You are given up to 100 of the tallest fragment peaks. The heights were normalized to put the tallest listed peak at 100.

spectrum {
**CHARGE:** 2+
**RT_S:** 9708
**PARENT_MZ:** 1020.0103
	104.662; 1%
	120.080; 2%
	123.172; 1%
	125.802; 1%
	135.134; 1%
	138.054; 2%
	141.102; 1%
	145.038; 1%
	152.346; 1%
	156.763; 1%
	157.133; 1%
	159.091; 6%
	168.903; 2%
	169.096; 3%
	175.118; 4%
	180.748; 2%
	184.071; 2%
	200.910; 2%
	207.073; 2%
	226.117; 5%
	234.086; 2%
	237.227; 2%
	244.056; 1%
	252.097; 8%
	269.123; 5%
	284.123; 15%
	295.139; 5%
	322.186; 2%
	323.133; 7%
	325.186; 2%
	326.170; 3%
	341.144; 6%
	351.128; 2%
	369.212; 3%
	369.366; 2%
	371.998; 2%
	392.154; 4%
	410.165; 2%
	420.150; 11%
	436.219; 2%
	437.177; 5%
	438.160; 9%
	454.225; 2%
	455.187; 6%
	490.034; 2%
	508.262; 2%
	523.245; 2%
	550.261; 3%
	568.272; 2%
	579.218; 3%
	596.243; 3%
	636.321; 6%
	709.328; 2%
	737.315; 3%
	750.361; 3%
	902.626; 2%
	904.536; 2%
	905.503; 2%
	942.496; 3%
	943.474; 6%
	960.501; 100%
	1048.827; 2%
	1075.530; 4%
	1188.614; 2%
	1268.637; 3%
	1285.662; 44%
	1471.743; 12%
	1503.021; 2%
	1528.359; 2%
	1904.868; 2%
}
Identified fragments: 175.118 [y1 +R] | 322.186 [y2 +F] | 508.262 [y3 +W] | 636.321 [y5 +GA] | 750.361 [y6 +N] | 960.501 [y8 +PL] | 1075.530 [y9 +D] | 1188.614 [y10 +L] | 1285.662 [y11 +P] | 1471.743 [y12 +W] | 269.123 [b3 +NGP] | 455.187 [b5 +AD] | 568.272 [b6 +I] | 943.474 [y8-NH3] | 1268.637 [y11-NH3] | 252.097 [b3-NH3] | 323.133 [b4-NH3] | 437.177 [b5-H2O] | 438.160 [b5-NH3] | 550.261 [b6-H2O] | 737.315 [b7-NH3] | 141.102 [internal PA-CO] | 169.096 [internal PA] | 226.117 [internal GPA] | 284.123 [internal PAD] | 325.186 [internal PLN] | 326.170 [internal PLD] | 341.144 [internal GPAD] | 120.080 [immonium F] | 159.091 [immonium W]
Candidate sequences:
#1 NGPADIWPLDPLNGAWFR 99%
Mods: none
Monoisotopic mass: 2038.0061 Da
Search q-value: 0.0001
From protein: N-acylethanolamine-hydrolyzing acid amidase (NAAA, A0ABI7X3X2)
Protein's organism: Felis catus

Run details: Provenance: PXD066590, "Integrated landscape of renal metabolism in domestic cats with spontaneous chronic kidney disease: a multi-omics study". Source organism: Felis catus. Recorded for this sample: material: kidney cortex. The proteins were cleaved with trypsin. The instrument was Orbitrap Fusion Lumos.